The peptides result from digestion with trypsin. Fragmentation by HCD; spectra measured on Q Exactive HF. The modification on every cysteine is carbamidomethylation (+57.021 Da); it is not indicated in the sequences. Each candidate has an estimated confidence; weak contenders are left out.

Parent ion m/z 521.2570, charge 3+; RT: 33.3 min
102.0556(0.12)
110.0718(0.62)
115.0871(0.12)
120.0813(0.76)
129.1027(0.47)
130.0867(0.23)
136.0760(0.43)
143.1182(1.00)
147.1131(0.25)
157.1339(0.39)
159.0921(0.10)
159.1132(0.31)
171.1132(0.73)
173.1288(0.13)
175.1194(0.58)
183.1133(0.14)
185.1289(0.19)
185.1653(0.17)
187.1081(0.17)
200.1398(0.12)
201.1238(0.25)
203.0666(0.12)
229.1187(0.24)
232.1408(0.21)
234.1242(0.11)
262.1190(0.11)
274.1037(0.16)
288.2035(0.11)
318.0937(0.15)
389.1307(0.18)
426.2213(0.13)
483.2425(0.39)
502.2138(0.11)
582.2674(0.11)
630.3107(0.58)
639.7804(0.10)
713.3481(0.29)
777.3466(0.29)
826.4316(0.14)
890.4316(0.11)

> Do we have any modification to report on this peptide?
Yes. To report: oxidation on M9.

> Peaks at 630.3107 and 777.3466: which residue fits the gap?
That is a gap of 147.0359, so it matches methionine (M) with oxidation (residue mass 147.0354).

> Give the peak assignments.
175.12  y1 +R
232.14  y2 +G
426.22  y4 +GH
483.24  y5 +G
630.31  y6 +F
777.35  y7 +M[Oxidation]
890.43  y8 +L
582.27  y11++ +SDA
639.78  y12++ +D
171.11  b2 +VA
713.35  y7-CH4SO
826.43  y8-CH4SO
143.12  a2
157.13  internal-AL-CO
185.13  internal-AL
201.12  internal-LD-CO
203.07  internal-DS
229.12  internal-LD
262.12  internal-FGG
274.10  internal-SDA
318.09  internal-DSD
389.13  internal-DSDA
110.07  immonium H
120.08  immonium F

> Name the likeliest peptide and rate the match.
VALDSDALM[Oxidation]FGGHGR - 99%